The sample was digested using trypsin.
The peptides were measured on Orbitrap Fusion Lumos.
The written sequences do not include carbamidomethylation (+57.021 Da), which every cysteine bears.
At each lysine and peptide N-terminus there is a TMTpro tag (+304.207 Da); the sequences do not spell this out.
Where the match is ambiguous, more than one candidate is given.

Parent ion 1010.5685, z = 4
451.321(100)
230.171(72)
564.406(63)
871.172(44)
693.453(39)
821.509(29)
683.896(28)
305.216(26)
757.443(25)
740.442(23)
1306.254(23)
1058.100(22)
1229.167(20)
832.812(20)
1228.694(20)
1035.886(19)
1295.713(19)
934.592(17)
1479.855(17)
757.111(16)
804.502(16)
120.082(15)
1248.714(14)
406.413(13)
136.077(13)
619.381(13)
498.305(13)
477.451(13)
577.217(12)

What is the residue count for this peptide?
It contains 23 residues.

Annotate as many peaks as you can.
imm Y = 136.08, whole tag = 305.22, y1 = 451.32, b3++ = 498.31, y2 = 564.41, b6++ = 683.90, y3 = 693.45, b7++ = 740.44, b11+++ = 757.11, b11+++ M+1 = 757.44, y4 = 821.51, b13+++ = 832.81, b14+++ = 871.17, y5 = 934.59, b18+++ = 1035.89, b13++ = 1248.71, b14++ = 1306.25, b7 = 1479.86

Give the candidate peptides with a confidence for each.
EKEELELLKEDVQDYSEDLQEIK - probable

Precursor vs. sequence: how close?
That is an error of +10.1 ppm, since the calculated m/z is 1010.5583.

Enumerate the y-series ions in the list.
y1, y2, y3, y4 and y5.

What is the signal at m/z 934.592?
The peak at m/z 934.592 is y5: the last 5 residues (LQEIK), charge 1+.

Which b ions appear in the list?
b3, b6, b7, b11, b13, b14 and b18.